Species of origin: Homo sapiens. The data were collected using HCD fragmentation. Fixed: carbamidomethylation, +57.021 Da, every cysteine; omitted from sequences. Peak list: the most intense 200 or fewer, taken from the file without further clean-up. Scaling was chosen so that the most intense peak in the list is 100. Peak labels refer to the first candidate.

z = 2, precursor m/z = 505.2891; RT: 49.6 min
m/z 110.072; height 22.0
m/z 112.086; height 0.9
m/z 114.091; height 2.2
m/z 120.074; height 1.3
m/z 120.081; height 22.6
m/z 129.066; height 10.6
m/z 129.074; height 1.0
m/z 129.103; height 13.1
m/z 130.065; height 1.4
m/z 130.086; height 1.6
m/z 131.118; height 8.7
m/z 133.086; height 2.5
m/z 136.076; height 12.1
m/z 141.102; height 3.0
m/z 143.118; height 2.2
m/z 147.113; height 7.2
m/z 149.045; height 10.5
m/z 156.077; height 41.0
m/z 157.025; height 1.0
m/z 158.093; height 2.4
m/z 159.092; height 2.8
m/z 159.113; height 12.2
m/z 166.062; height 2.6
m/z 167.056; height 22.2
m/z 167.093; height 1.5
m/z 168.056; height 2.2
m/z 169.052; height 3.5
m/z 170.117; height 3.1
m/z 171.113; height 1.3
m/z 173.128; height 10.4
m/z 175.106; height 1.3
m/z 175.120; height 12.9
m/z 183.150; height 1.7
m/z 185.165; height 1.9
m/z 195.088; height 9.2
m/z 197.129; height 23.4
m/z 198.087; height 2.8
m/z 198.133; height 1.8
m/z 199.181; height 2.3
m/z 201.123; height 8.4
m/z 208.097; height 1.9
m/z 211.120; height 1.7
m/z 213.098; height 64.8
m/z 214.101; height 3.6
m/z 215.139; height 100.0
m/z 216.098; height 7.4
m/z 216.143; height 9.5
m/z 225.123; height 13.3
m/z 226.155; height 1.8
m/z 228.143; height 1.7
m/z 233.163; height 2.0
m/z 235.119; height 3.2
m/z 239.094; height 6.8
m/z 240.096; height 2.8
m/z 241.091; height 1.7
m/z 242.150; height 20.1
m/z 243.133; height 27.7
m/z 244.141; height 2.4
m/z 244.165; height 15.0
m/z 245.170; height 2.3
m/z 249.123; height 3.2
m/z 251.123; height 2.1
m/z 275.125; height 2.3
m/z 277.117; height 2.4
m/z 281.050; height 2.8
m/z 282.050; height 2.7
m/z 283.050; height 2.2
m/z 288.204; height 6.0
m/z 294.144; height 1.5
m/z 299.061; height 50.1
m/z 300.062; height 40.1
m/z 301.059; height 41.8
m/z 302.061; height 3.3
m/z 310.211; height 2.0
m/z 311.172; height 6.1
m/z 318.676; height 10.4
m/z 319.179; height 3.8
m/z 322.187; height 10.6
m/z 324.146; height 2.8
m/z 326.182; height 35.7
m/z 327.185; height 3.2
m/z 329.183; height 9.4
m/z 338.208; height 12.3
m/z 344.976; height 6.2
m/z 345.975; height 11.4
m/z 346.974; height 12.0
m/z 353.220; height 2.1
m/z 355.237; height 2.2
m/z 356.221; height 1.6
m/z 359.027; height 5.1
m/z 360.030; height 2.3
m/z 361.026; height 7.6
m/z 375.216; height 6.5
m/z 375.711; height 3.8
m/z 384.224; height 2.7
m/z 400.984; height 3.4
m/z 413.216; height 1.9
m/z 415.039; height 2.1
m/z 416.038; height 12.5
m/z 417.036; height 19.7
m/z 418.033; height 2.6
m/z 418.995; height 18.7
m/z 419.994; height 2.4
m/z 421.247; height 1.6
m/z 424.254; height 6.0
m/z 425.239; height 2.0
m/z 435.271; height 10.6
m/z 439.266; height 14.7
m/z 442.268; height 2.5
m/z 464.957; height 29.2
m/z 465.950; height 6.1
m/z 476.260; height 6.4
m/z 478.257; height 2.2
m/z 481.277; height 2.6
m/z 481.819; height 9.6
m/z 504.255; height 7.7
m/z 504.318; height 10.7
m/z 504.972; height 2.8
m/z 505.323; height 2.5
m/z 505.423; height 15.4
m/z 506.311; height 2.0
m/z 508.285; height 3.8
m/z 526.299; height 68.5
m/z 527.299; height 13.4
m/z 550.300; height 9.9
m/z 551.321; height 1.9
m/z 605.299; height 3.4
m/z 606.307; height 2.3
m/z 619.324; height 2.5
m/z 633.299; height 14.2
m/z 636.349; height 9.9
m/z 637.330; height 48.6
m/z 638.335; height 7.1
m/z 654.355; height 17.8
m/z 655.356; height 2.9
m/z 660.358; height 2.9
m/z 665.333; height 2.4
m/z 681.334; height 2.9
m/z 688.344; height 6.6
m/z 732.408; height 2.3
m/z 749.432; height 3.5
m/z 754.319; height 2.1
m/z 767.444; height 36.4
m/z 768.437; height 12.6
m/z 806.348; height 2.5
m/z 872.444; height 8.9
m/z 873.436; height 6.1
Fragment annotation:
y1 156.08
y2 213.10
y3 326.18
y4 439.27
y5 526.30
y6 654.36
y7 767.44
y7++ 384.22
b2 243.13
b3 356.22
y2-H2O 195.09
y5-H2O 508.29
y6-H2O 636.35
y6-NH3 637.33
y6-H2O++ 318.68
y7-H2O 749.43
y7-H2O++ 375.22
y7-NH3++ 375.71
b2-H2O 225.12
b3-H2O 338.21
a2 215.14
int. LG-CO 143.12
int. LG 171.11
int. SL-CO 173.13
int. QS-H2O 198.09
int. SL 201.12
int. QS 216.10
int. LQ 242.15
int. LQS-H2O 311.17
int. LQS 329.18
int. ILQ 355.24
int. ILQS 442.27
Imm-H 110.07
y2 isotope 214.10
a2 isotope 216.14
y6-H2O++ isotope 319.18
y3 isotope 327.19
y5 isotope 527.30
y6-NH3 isotope 638.34
y6 isotope 655.36
Rank 1: EILQSLLGH
ID confidence: very high
Other candidates: none found
PTMs: none
Chemical formula: C45H76N12O14
Precursor error: +3.2 ppm
Share of listed intensity explained: 48%
Backbone bonds with an ion: 7 of 8
From protein: T-cell surface glycoprotein CD1e, membrane-associated (CD1E, P15812)
Protein positions: 180-188
Organism: Homo sapiens
Observed mass: 1008.564 Da